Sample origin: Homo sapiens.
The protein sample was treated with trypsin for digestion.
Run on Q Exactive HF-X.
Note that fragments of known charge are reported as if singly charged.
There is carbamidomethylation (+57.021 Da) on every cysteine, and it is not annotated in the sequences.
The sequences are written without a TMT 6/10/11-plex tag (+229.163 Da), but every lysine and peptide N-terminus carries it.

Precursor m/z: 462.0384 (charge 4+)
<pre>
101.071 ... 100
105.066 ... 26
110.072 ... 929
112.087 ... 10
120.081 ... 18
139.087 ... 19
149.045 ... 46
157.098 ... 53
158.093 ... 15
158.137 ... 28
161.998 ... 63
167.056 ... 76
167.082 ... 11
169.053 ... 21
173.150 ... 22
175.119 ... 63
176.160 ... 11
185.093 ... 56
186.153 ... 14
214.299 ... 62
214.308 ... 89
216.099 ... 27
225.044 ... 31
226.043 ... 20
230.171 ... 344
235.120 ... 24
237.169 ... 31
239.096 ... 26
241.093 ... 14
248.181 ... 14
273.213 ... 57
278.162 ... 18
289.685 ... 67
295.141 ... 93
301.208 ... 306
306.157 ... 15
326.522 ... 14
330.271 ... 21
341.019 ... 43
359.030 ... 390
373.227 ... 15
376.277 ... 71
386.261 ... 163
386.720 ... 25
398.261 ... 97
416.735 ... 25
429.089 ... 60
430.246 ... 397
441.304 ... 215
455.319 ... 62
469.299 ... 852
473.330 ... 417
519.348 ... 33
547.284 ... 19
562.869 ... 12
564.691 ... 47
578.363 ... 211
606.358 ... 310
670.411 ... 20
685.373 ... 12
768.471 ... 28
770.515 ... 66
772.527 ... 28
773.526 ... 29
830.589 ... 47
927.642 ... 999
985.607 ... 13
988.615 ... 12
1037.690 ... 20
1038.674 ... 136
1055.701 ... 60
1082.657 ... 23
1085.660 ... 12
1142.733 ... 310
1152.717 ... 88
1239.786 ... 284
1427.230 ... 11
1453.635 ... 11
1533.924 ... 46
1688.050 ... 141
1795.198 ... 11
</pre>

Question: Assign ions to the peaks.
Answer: Imm-Q = 101.07; Imm-H = 110.07; internal PS-CO = 157.10; internal PS-H2O = 167.08; internal PS = 185.09; internal SQ = 216.10; intact tag = 230.17; internal HP = 235.12; y2^2 = 237.17; a1 = 273.21; b1 = 301.21; internal PAH = 306.16; y1 = 376.28; b6-H2O^2 = 386.72; b2 = 398.26; a3 = 441.30; y2-H2O = 455.32; b3 = 469.30; y2 = 473.33; y6-H2O^2 = 562.87; a4 = 578.36; b4 = 606.36; internal SQPK = 670.41; y3 = 830.59; y4 = 927.64; y5-NH3 = 1038.67; y5 = 1055.70; y6 = 1142.73; y7 = 1239.79

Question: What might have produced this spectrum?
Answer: APAHPSQPKPK
How sure: 0.99

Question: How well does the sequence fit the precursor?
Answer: m/z (calc) = 462.0383; error = +0.2 ppm.

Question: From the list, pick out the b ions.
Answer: b1, b2, b3 and b4.

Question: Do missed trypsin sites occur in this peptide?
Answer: Missed cleavages: none.

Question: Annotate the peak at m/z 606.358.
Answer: Ion: b4. m/z: 606.358. Corresponds to the first 4 residues (APAH), charge 1+.